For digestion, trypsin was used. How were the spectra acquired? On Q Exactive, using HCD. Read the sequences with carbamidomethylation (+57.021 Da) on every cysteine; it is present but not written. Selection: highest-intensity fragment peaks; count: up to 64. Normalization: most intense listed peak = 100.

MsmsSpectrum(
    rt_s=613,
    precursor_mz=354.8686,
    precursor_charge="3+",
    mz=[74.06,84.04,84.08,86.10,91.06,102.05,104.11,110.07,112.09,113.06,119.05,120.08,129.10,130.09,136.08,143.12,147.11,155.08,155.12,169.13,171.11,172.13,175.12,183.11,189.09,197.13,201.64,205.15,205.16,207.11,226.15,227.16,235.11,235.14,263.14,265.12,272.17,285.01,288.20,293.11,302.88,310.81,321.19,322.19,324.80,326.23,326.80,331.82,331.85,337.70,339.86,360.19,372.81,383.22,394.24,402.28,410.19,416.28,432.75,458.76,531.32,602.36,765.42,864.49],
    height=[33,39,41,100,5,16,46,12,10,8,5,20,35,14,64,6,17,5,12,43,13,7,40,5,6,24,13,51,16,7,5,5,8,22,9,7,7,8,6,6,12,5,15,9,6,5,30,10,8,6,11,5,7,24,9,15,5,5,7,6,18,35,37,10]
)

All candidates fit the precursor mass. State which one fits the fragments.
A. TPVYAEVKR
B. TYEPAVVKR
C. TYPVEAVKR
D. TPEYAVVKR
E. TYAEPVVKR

A (TPVYAEVKR).

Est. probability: 99%
Interpreted peaks:
74.06: a1
84.04: imm E-H2O
84.08: imm K-NH3
102.05: imm E
112.09: imm R-NH3
136.08: imm Y
171.11: a2
175.12: y1
201.64: y3++
321.19: y8+++
360.19: int PVY
383.22: y6++
402.28: y3
432.75: y7++
531.32: y4
602.36: y5
765.42: y6
864.49: y7